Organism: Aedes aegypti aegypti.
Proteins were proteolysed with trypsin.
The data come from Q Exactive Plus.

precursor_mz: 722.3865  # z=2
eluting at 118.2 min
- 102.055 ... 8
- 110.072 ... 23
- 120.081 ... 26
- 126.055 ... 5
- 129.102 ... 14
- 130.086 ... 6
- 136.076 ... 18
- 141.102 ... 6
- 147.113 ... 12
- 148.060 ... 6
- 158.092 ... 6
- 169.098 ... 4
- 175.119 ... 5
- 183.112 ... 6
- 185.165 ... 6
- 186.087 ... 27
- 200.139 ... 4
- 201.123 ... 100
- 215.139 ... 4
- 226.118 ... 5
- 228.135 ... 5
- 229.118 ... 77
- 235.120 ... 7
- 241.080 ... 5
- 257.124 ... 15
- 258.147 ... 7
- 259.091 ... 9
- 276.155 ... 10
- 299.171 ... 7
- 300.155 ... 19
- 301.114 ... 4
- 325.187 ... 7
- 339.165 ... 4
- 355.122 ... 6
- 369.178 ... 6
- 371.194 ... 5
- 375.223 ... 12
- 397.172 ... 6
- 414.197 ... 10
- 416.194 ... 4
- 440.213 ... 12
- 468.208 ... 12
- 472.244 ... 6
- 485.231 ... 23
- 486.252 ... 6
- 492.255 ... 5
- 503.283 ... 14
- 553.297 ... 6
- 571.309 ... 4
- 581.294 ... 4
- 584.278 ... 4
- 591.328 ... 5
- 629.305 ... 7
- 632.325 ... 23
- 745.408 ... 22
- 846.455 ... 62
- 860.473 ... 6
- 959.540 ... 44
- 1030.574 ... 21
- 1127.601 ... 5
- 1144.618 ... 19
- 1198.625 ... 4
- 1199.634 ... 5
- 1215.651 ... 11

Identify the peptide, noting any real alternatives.
DLANALTLEQVEK (confidence 99%)

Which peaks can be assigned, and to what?
immonium E (102.06), y1-H2O (129.10), y1-NH3 (130.09), y1 (147.11), int. AN-CO (158.09), int. AN (186.09), int. QV-CO (200.14), a2 (201.12), int. LT (215.14), int. QV (228.14), b2 (229.12), int. ANA (257.12), y2-H2O (258.15), y2 (276.16), int. LAN (299.17), b3 (300.16), int. LEQ (371.19), y3 (375.22), b4-NH3 (397.17), b4 (414.20), b5-NH3 (468.21), b5 (485.23), y4-NH3 (486.25), y4 (503.28), b6-NH3 (581.29), y5 (632.33), y6 (745.41), y7 (846.46), y8 (959.54), y9 (1030.57), y10-NH3 (1127.60), y10 (1144.62), y11-NH3 (1198.63), y11-NH3 13C (1199.63), y11 (1215.65)